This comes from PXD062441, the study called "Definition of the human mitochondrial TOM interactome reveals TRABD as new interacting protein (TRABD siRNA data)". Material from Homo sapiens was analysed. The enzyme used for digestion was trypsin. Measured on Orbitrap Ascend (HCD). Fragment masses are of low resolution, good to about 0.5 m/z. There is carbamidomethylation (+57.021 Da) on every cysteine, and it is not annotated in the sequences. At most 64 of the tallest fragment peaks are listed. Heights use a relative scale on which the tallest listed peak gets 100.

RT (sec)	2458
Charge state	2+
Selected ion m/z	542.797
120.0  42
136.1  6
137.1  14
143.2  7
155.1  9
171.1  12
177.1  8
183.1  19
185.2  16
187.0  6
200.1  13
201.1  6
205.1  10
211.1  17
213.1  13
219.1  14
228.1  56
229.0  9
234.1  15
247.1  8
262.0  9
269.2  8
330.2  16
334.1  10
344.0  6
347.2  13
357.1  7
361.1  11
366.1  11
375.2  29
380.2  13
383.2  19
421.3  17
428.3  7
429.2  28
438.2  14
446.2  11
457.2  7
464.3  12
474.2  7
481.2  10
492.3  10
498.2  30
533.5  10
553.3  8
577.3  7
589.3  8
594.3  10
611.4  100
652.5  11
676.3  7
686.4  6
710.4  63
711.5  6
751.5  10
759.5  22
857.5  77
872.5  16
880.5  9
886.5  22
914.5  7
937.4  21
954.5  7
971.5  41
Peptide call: INFVIDNNK(+8.01) (confident, 99%)
Molecular formula: C42[13C]6H77N11[15N]2O15 | Calculated mass: 1083.5804 Da | Backbone bonds with an ion: 8 of 8 | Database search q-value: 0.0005 | Source protein: Cold shock domain-containing protein E1 (CSDE1, O75534) | Protein positions: 158-166 | Protein's organism: Homo sapiens | Neutral mass: 1083.579 Da
Fragment ions:
immonium F 120.0
y1-18 137.1
y1 155.1
a2 200.1
b2-17 211.1
b2 228.1
y2 269.2
a3 347.2
b3-18 357.1
b3 375.2
y3 383.2
b4-17 457.2
b4 474.2
y4-17 481.2
y4 498.2
y5-17 594.3
y5 611.4
y6 710.4
y6 iso1 711.5
y7 857.5
y8-17 954.5
y8 971.5